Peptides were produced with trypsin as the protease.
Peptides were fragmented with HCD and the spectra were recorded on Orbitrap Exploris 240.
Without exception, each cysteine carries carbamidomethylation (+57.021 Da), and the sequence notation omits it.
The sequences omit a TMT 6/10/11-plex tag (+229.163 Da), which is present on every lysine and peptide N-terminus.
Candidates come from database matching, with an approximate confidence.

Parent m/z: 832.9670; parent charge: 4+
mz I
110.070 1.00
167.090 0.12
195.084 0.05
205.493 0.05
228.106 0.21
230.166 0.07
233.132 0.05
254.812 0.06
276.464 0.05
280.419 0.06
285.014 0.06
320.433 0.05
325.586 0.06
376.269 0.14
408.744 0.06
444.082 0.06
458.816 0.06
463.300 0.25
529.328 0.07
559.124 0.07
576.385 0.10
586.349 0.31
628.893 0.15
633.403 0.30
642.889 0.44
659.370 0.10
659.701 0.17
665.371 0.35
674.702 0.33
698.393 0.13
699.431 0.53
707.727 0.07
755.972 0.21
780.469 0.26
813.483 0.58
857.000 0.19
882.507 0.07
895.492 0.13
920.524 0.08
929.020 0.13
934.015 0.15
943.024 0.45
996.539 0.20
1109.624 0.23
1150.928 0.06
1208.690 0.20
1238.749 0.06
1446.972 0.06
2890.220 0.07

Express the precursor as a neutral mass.
Multiplying (m/z − 1.00728) by 4 gives a neutral mass of 3327.839 Da.

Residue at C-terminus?
Lysine [K].

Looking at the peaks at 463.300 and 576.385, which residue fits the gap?
For a gap of 113.085, the match is leucine or isoleucine (L/I), with residue mass 113.084.

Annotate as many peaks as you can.
376.269	y1+ +K
463.300	y2+ +S
576.385	y3+ +L
633.403	y4+ +G
780.469	y5+ +F
895.492	y6+ +D
996.539	y7+ +T
1109.624	y8+ +L
1208.690	y9+ +V
529.328	b5++
586.349	b6++ +N
642.889	b7++ +I
699.431	b8++ +L
755.972	b9++ +L
813.483	b10++ +D
857.000	b11++ +S
943.024	b13++ +N[+0.9840]G
674.702	b14+++ +H
707.727	b15+++ +V
934.015	b13-H2O++
167.090	int(GH-CO)
195.084	int(GH)
110.070	immonium H
230.166	tag ion

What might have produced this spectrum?
- DIKLENILLDSN[+0.9840]GHVVLTDFGLSK: 95%

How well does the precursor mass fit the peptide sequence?
Compared with the calculated m/z (832.9797), the error amounts to -15.3 ppm.

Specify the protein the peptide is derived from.
Ribosomal protein S6 kinase alpha-5 (Rps6ka5, Q8C050), residues 176 to 199.